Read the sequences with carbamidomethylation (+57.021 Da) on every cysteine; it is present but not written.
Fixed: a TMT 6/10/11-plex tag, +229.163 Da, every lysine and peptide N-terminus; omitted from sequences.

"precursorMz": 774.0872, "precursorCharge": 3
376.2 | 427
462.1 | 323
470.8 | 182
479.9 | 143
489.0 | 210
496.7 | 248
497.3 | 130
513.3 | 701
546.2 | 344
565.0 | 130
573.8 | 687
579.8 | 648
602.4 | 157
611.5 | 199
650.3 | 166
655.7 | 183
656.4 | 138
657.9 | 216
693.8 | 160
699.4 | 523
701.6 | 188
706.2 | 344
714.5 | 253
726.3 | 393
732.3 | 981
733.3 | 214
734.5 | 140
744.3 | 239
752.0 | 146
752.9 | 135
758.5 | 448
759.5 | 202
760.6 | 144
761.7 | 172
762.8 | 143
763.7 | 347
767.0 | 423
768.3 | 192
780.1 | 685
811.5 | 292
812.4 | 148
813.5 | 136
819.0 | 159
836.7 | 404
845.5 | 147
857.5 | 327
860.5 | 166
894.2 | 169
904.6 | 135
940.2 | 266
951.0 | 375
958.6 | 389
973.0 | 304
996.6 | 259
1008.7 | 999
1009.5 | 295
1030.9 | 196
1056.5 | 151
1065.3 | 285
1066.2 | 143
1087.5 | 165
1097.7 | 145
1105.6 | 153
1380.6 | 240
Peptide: VITSGGITFCDQLWHK
Confidence: confident
Could also be: none found
Modified residues: only the fixed ones
Theoretical neutral mass: 2319.2451 Da
Explained intensity: 31%
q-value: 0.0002
Protein match: Four and a half LIM domains protein 5 (FHL5, Q5TD97)
Species: Homo sapiens
Precursor neutral mass: 2319.240 Da
Residues the ladder does not order: T3-G6, C10-D11, Q12-L13
Annotated peaks:
376.2 | 427 "y(1)"
462.1 | 323 "?"
470.8 | 182 "y(5)^2 or b(8)-H2O^2"
479.9 | 143 "b(8)^2"
489.0 | 210 "?"
496.7 | 248 "?"
497.3 | 130 "?"
513.3 | 701 "y(2)"
546.2 | 344 "?"
565.0 | 130 "?"
573.8 | 687 "?"
579.8 | 648 "?"
602.4 | 157 "a(4)"
611.5 | 199 "?"
650.3 | 166 "?"
655.7 | 183 "?"
656.4 | 138 "?"
657.9 | 216 "?"
693.8 | 160 "?"
699.4 | 523 "y(3)"
701.6 | 188 "?"
706.2 | 344 "?"
714.5 | 253 "?"
726.3 | 393 "?"
732.3 | 981 "y(9)^2"
733.3 | 214 "?"
734.5 | 140 "?"
744.3 | 239 "b(6)"
752.0 | 146 "?"
752.9 | 135 "?"
758.5 | 448 "?"
759.5 | 202 "?"
760.6 | 144 "?"
761.7 | 172 "?"
762.8 | 143 "?"
763.7 | 347 "?"
767.0 | 423 "?"
768.3 | 192 "?"
780.1 | 685 "?"
811.5 | 292 "b(13)^2"
812.4 | 148 "?"
813.5 | 136 "?"
819.0 | 159 "?"
836.7 | 404 "?"
845.5 | 147 "?"
857.5 | 327 "b(7)"
860.5 | 166 "?"
894.2 | 169 "?"
904.6 | 135 "b(14)^2"
940.2 | 266 "y(14)^2"
951.0 | 375 "?"
958.6 | 389 "b(8)"
973.0 | 304 "b(15)^2"
996.6 | 259 "y(15)^2"
1008.7 | 999 "?"
1009.5 | 295 "?"
1030.9 | 196 "?"
1056.5 | 151 "?"
1065.3 | 285 "?"
1066.2 | 143 "?"
1087.5 | 165 "?"
1097.7 | 145 "?"
1105.6 | 153 "b(9)"
1380.6 | 240 "b(11)"

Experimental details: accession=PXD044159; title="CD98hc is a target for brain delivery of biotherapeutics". The sample was obtained from Homo sapiens. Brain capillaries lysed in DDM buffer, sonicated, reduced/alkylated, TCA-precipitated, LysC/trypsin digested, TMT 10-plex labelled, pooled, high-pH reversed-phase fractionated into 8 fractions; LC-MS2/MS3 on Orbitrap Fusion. The sample was digested using trypsin. Fragment spectra were generated by CID and measured on Orbitrap Fusion. Low-resolution MS/MS; allow 0.5 m/z on fragment masses.